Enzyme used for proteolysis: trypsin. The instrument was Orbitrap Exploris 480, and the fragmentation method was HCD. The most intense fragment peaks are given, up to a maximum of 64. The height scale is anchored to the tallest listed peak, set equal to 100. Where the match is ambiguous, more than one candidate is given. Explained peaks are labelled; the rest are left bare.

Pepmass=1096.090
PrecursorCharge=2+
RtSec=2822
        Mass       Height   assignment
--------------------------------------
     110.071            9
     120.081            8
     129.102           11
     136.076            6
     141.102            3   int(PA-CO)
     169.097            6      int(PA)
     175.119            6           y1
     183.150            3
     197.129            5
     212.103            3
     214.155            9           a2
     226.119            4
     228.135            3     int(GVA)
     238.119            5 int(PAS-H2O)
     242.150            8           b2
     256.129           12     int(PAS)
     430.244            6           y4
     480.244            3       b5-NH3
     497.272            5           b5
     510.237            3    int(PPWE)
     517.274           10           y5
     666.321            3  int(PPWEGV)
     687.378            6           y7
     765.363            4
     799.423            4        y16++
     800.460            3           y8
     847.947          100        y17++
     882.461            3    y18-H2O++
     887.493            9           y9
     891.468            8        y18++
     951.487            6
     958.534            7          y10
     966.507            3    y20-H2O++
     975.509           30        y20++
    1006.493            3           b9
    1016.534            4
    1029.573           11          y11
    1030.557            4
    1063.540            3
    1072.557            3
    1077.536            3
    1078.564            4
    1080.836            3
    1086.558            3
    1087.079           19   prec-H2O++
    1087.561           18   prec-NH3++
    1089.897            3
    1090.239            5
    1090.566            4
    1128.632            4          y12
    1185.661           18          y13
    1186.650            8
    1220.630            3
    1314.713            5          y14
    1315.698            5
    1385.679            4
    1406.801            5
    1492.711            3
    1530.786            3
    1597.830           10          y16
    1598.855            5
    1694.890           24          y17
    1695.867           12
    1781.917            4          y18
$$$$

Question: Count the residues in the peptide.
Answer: 22 residues in total.

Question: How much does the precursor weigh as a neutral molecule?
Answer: 2190.165 Da, found by subtracting 1.00728 from the m/z and multiplying the difference by 2.

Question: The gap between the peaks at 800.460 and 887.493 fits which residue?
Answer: Spacing 87.033 -> serine (S), residue mass 87.032.

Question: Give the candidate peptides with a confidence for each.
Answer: QLPASPPWEGVAASLGLSPSAR
Confidence: probable

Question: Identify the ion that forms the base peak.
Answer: The signal at m/z 847.947 is annotated y17++: the last 17 residues (PPWEGVAASLGLSPSAR), charge 2+.

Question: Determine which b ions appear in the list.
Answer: b2, b5 and b9.

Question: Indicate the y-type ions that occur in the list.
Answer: y1, y4, y5, y7, y8, y9, y10, y11, y12, y13, y14, y16, y17, y18 and y20.